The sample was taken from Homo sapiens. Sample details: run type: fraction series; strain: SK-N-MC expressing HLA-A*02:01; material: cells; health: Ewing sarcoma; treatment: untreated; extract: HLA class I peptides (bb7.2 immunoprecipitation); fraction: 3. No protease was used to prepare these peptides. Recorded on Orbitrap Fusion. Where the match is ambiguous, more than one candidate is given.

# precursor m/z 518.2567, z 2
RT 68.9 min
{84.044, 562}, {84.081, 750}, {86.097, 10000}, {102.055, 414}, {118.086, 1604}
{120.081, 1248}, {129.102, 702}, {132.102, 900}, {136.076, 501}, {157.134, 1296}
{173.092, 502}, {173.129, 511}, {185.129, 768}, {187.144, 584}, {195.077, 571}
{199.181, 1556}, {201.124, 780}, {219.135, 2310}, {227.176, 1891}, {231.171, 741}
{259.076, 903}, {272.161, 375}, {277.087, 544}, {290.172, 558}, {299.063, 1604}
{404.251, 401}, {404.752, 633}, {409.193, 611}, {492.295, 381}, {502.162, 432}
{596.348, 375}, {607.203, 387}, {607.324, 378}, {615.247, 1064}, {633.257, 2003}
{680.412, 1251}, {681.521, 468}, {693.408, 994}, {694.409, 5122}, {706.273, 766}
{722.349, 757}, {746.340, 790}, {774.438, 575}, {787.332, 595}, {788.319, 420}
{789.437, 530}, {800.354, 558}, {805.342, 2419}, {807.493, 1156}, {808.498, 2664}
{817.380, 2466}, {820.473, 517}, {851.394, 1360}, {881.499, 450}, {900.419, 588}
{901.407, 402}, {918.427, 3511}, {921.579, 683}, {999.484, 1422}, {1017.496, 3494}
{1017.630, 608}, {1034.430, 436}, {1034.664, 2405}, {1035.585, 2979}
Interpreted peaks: 86.10 = immonium L/I, 918.43 = b8, 817.38 = b7, 219.14 = y2, 633.26 = b5, 118.09 = y1, 615.25 = b5-H2O, 259.08 = b2-H2O, 746.34 = b6, 201.12 = y2-H2O, 900.42 = b8-H2O, 84.04 = immonium E-H2O, 800.35 = b7-NH3, 290.17 = y3, 277.09 = b2, 502.16 = b4-H2O, 102.06 = a1, 901.41 = b8-NH3, 272.16 = y3-H2O
What it could be:
1) EM[Oxidation]ENIIATV [0.99]
Modified residues: oxidation on M2
Elemental formula: C43H74N10O17S
Theoretical neutral mass: 1034.4954 Da
Mass error: +3.3 ppm
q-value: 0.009
Protein: Activating signal cointegrator 1 complex subunit 3 (ASCC3, Q8N3C0)
Location: 1595-1603
Residues the ladder does not order: E1-M2, E3-I5